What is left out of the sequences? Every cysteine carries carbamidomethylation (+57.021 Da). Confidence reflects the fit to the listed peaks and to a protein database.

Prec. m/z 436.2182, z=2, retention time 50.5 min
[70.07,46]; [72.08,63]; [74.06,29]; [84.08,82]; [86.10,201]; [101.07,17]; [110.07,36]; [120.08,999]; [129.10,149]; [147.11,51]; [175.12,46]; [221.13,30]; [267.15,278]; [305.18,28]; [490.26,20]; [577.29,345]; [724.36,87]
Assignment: FFSGQGTK (prob. 99%)
Modifications: none
Molecular formula: C40H58N10O12
Share of listed intensity explained: 83%
Bonds covered: 5 of 7
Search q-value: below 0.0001
Taxon: Pseudomonas putida
Precursor neutral mass: 870.422 Da
Residues the ladder does not order: G4-Q5, G6-T7
Explained peaks: y1 +K 147.11; y3 +GT 305.18; y5 +GQ 490.26; y6 +S 577.29; y7 +F 724.36; y1-H2O 129.10; a2 267.15; immonium T 74.06; immonium K-NH3 84.08; immonium Q 101.07; immonium F 120.08

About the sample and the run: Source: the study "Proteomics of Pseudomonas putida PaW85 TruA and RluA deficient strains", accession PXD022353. The sample was sourced from Pseudomonas putida KT2440. Experimental condition: strain: PaW85 (KT2440 isogenic); material: whole cells; genotype: rluA deletion; medium: M9 glucose + casamino acids; time: mid-log phase. The digesting enzyme was trypsin. The spectra were recorded on LTQ Orbitrap XL.